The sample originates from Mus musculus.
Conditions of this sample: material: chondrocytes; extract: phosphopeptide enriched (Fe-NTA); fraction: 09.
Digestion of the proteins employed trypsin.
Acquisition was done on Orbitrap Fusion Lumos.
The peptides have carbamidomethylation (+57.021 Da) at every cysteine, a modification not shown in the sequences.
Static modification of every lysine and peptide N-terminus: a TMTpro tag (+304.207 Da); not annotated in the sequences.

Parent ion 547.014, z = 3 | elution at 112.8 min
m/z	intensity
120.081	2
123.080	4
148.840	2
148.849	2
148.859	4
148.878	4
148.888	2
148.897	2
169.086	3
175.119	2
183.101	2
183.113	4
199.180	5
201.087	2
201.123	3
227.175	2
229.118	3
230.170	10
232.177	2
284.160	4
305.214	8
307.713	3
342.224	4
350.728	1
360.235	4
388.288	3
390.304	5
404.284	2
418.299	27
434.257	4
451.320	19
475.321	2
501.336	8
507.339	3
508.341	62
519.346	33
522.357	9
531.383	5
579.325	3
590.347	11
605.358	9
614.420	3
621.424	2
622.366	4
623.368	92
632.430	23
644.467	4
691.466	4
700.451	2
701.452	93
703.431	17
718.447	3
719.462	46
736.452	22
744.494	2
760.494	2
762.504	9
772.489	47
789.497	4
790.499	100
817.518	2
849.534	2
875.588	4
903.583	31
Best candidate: LTLSALLDGK (0.50); alternatively LTLSALIDGK (0.50)
These differ only by I and L, which have the same mass.
Neutral mass: 1638.020 Da
Fragment ions for the leading candidate:
120.081	2	?
123.080	4	?
148.840	2	?
148.849	2	?
148.859	4	?
148.878	4	?
148.888	2	?
148.897	2	?
169.086	3	?
175.119	2	?
183.101	2	?
183.113	4	internal LS-H2O
199.180	5	internal LL-CO
201.087	2	?
201.123	3	internal LS
227.175	2	internal LL
229.118	3	internal LD
230.170	10	?
232.177	2	?
284.160	4	?
305.214	8	intact tag
307.713	3	?
342.224	4	?
350.728	1	?
360.235	4	?
388.288	3	?
390.304	5	a1
404.284	2	?
418.299	27	b1
434.257	4	?
451.320	19	y1
475.321	2	?
501.336	8	b2-H2O
507.339	3	?
508.341	62	y2
519.346	33	b2
522.357	9	?
531.383	5	?
579.325	3	?
590.347	11	?
605.358	9	y3-H2O
614.420	3	b3-H2O
621.424	2	?
622.366	4	?
623.368	92	y3
632.430	23	b3
644.467	4	?
691.466	4	a4
700.451	2	?
701.452	93	b4-H2O
703.431	17	?
718.447	3	y4-H2O
719.462	46	b4
736.452	22	y4
744.494	2	?
760.494	2	?
762.504	9	a5
772.489	47	b5-H2O
789.497	4	?
790.499	100	b5
817.518	2	?
849.534	2	y5
875.588	4	a6
903.583	31	b6